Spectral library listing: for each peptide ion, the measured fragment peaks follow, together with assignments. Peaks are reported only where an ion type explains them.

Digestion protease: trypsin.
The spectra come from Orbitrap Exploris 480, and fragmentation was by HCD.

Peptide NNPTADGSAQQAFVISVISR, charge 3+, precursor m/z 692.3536
120.080, 465 <Imm-F>
175.119, 127 <y1+>
200.102, 125 <int AQ>
212.066, 220 <b2-NH3+>
229.093, 371 <b2+>
257.124, 76 <int QQ>
262.151, 91 <y2+>
375.234, 140 <y3+>
385.171, 137 <int PTAD>
474.302, 185 <y4+>
480.219, 67 <b5-H2O+>
561.334, 691 <y5+>
674.418, 1000 <y6+>
739.299, 114 <b8-H2O+>
740.288, 68 <b8-NH3+>
757.311, 91 <b8+>
773.486, 706 <y7+>
810.335, 84 <b9-H2O+>
920.554, 830 <y8+>
956.404, 71 <b10+>
991.591, 467 <y9+>
1119.649, 238 <y10+>
1155.501, 106 <b12+>
Confidence in the match: secure